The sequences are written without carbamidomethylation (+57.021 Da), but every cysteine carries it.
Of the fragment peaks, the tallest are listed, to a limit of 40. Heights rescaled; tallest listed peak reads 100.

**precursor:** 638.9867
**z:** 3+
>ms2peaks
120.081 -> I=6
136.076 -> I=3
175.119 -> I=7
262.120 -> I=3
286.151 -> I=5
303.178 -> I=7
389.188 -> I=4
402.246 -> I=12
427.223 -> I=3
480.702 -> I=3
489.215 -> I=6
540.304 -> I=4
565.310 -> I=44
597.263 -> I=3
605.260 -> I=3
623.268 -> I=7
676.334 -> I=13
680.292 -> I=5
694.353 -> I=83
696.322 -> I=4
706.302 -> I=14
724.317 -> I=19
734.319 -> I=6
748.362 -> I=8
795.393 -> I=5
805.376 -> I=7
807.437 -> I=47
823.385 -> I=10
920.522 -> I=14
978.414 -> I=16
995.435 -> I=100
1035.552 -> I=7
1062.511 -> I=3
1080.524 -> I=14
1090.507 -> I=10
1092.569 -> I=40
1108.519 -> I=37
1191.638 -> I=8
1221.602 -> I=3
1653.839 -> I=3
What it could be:
  FNHSHTVGDLLEYVQR (99%)
Modified residues: none; Chemical formula: C85H127N25O26; Matched intensity: 91%; Bond coverage: 12 of 15; Protein: NSFL1 cofactor p47 (LOC113495987, A0A7E5VRP3); Protein's organism: Trichoplusia ni; Precursor neutral mass: 1913.938 Da; Order taken from the database: F1-N2, H3-H5
Labelled peaks:
y(1) 175.119
y(2) 303.178
y(3) 402.246
y(4) 565.310
y(5) 694.353
y(6) 807.437
y(7) 920.522
y(8) 1035.552
y(9) 1092.569
y(10) 1191.638
y(14) 1653.839
b(2) 262.120
b(5) 623.268
b(6) 724.317
b(7) 823.385
b(9) 995.435
b(10) 1108.519
b(11) 1221.602
y(2)-NH3 286.151
b(5)-H2O 605.260
b(6)-H2O 706.302
b(7)-H2O 805.376
b(9)-NH3 978.414
b(9)-H2O^2 489.215
b(10)-H2O 1090.507
a(6) 696.322
a(7) 795.393
a(10) 1080.524
imm(F) 120.081
imm(Y) 136.076

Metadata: The study's record names Spodoptera frugiperda and Trichoplusia ni. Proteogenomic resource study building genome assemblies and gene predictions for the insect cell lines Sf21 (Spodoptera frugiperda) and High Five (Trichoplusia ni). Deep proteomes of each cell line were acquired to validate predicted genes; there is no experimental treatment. Sample conditions: strain: High Five; material: cells; extract: tryptic peptides, high pH reversed-phase prefractionated; method: MaxQuant Andromeda peak list, HCD FTMS. Digestion: trypsin. Peaks come from MaxQuant's processed lists, in which most multiply charged fragments are given as 1+.